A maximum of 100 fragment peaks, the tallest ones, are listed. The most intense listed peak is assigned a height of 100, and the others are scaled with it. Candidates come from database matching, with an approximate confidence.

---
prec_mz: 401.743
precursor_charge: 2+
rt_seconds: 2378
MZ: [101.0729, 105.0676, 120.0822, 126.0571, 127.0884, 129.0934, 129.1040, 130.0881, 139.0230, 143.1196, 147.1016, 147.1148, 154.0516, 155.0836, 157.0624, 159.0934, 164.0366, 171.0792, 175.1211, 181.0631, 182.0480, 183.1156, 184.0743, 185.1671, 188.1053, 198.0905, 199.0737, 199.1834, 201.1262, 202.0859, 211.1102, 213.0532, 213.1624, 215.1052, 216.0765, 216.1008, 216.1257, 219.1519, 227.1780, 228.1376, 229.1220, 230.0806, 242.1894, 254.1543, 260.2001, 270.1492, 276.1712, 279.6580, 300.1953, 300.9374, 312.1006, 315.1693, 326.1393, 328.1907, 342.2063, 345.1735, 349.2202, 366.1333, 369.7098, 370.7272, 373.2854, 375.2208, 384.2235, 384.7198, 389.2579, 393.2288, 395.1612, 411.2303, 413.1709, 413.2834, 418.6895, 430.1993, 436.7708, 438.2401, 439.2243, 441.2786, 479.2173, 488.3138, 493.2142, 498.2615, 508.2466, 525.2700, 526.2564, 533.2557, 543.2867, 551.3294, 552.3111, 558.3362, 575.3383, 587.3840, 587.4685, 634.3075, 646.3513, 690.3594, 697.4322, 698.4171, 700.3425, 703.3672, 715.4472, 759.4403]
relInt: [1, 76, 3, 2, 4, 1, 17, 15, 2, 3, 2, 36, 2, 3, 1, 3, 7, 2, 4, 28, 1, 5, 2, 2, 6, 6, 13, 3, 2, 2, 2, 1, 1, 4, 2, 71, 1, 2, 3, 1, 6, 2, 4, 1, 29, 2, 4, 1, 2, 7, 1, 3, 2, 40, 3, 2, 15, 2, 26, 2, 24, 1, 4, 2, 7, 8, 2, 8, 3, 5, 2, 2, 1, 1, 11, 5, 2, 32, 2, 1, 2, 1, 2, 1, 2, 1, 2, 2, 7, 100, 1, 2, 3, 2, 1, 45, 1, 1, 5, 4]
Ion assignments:
mz,ion
147.1148,y1
260.2001,y2
373.2854,y3
488.3138,y4
587.3840,y5
715.4472,y6
216.1008,b2
315.1693,b3
430.1993,b4
543.2867,b5
129.1040,y1-H2O
130.0881,y1-NH3
242.1894,y2-H2O
697.4322,y6-H2O
698.4171,y6-NH3
349.2202,y6-H2O 2+
198.0905,b2-H2O
199.0737,b2-NH3
413.1709,b4-NH3
525.2700,b5-H2O
526.2564,b5-NH3
188.1053,a2
393.2288,p-NH3 2+
199.1834,internal LL-CO
201.1262,internal DL-CO
215.1052,internal VD
227.1780,internal LL
228.1376,internal QV
229.1220,internal DL
328.1907,internal VDL
342.2063,internal DLL
441.2786,internal VDLL
101.0729,immonium Q
Top candidate: SQVDLLK
Est. probability: 99%
Elemental formula: C35H63N9O12 | Intensity explained: 63% | Bond coverage: 6 of 6 | Observed mass: 801.471 Da | Stretches of unproven order: none

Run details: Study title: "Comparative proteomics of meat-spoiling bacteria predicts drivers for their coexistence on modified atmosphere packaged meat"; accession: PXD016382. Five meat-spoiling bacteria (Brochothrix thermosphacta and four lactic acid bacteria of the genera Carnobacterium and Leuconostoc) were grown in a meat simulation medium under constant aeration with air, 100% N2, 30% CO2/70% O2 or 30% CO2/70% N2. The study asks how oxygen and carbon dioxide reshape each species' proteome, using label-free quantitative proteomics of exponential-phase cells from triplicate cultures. Experimental condition: material: bacterial cells; medium: meat simulation medium; time: exponential growth phase. The proteins were cleaved with trypsin. The mass spectrometer used was Q Exactive HF-X, with HCD as the fragmentation method.